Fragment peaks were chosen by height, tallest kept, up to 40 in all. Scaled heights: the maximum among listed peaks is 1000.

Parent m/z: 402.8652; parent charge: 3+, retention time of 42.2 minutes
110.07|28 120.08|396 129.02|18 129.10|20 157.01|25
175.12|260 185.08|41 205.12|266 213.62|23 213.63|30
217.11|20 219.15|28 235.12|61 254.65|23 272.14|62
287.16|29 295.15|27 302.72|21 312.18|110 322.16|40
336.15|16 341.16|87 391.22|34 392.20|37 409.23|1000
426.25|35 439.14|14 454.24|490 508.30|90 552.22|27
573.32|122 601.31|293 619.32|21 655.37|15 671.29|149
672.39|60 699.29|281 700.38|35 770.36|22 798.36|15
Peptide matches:
1. RDS[Phospho]LFVPHR (very high)
Formula: C50H80N17O16P | Theoretical neutral mass: 1205.5707 Da | Share of listed intensity explained: 87% | Bond coverage: 7 of 8 | Precursor neutral mass: 1205.574 Da | Stretches of unproven order: R1-D2
Peak annotations: imm. H = 110.07; imm. F = 120.08; y1 = 175.12; y3(2+) = 205.12; internal-PH = 235.12; y4(2+) = 254.65; b2 = 272.14; y2-NH3 = 295.15; y2 = 312.18; b3-H3PO4 = 341.16; y3-H2O = 391.22; y3-NH3 = 392.20; y3 = 409.23; b3 = 439.14; b4-H3PO4 = 454.24; y4 = 508.30; b4 = 552.22; b5-H3PO4 = 601.31; y5 = 655.37; a5 = 671.29; b5 = 699.29; b6-H3PO4 = 700.38; a6 = 770.36; b6 = 798.36

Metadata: The sample originates from Homo sapiens. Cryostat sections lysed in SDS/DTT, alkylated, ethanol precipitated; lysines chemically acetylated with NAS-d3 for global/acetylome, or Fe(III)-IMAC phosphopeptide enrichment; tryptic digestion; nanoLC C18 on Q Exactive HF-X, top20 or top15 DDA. Sample details: material: brain tissue, perirhinal cortex; clinical group: Alzheimer's disease (Braak stage III-IV); extract: Fe(III)-IMAC phosphopeptide enrichment. The sample was digested using trypsin. These are HCD spectra.